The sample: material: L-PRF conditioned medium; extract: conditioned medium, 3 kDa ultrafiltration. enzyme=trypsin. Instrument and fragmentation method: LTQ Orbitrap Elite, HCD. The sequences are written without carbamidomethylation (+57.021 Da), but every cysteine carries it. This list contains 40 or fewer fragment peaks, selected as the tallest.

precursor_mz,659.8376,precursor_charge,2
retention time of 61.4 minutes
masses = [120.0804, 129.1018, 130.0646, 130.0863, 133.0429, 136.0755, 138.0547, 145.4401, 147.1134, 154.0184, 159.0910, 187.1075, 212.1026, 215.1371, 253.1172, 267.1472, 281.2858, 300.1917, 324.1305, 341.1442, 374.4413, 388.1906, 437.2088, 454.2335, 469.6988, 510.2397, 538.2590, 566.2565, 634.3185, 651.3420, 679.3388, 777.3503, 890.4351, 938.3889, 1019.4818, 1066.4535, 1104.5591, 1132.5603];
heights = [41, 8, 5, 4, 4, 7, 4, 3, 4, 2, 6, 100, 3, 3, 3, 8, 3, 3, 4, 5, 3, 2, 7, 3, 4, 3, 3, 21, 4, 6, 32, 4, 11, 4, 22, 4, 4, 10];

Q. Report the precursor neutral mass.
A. By the relation M = (m/z − 1.00728) × 2, M is 1317.661 Da.

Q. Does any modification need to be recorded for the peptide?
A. None.

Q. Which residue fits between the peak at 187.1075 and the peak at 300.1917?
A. Taking the difference yields 113.0842, in agreement with leucine or isoleucine (L/I), residue mass 113.0841.

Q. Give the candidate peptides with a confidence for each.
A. LEGHELPNELPA, probability 0.99

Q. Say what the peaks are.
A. y2 (187.1075); b6 (679.3388); b9 (1019.4818); b5 (566.2565); b8 (890.4351); b10 (1132.5603); b4 (437.2088); a6 (651.3420); int. PNE (341.1442); a10 (1104.5591); int. EGH (324.1305); b9^2 (510.2397); int. PN (212.1026); a5 (538.2590); y3 (300.1917); a2 (215.1371)

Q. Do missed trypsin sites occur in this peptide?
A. None present.

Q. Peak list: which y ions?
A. y2 and y3.

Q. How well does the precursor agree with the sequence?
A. The m/z calculates to 659.8355, so the error is +3.2 ppm.

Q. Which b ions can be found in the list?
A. b4, b5, b6, b8, b9 and b10.